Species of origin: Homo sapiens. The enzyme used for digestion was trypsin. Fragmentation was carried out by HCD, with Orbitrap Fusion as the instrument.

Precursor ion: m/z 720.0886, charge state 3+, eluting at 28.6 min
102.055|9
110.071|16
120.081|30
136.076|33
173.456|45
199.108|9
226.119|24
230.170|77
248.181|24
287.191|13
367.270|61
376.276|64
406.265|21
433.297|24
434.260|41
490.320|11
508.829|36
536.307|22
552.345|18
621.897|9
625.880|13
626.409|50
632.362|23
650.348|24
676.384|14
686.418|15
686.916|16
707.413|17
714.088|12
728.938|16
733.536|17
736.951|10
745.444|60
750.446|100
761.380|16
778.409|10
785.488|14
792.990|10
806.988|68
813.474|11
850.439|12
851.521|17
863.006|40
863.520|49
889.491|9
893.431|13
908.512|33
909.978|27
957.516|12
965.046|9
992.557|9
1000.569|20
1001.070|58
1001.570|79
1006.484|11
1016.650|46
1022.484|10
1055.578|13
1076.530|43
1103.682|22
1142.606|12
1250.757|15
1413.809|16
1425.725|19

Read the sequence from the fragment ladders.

With m/z 720.0886 and charge 3+, the precursor has a neutral mass of 2157.244 Da.

y series | from C-terminus | start H2O + H+ (19.018):
y1 376.276: +357.258 = K(+229.16)
y2 733.536: +357.260 = K(+229.16)
y? 1016.650: +283.114 = a gap that fits P + W (order open)
y? 1103.682: +87.032 = S
y? 1250.757: +147.075 = F
y? 1413.809: +163.052 = Y
Last y -> MH+ (whole peptide): 744.44 = unidentified residues

Reading the b ions from the N-terminus, with a proton (1.007) as the start:
b1 287.191: +286.184 = G with the terminal +229.16
b2 434.260: +147.069 = F
b4 632.362: +198.102 = a gap that fits P + T (order open)
b5 745.444: +113.082 = L/I
b6 908.512: +163.068 = Y
b7 1055.578: +147.066 = F
b8 1142.606: +87.028 = S
b? 1425.725: +283.119 = a gap that fits P + W (order open)
The gap from the last b ion to the whole peptide (MH+, less water) is 714.52, which corresponds to a gap consistent with K(+229.16) + K(+229.16)

These singly charged ions give only part of the sequence: [TMT6plex]-GF<198.102>LYFS<283.119>K[TMT6plex]K[TMT6plex]. Any L could be I.

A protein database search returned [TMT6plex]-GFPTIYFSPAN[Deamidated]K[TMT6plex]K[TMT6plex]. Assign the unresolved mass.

198.102 = PT (calculated 198.100)
283.119 = PAN[Deamidated] (calculated 283.117)
The peptide's calculated mass is 2157.244 Da.

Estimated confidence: 0.99
Matched peaks: {"immonium F": 120.081, "immonium Y": 136.076, "whole tag": 230.170, "b1": 287.191, "y2^2": 367.270, "y1": 376.276, "a2": 406.265, "b2": 434.260, "y5^2": 508.829, "y6^2": 552.345, "y7^2": 625.880, "b4": 632.362, "y8^2": 707.413, "p-H2O^3": 714.088, "y2": 733.536, "b5": 745.444, "y11^2": 863.006, "b6": 908.512, "y5": 1016.650, "b7": 1055.578, "y6": 1103.682, "b8": 1142.606, "y7": 1250.757, "y8": 1413.809, "b11": 1425.725}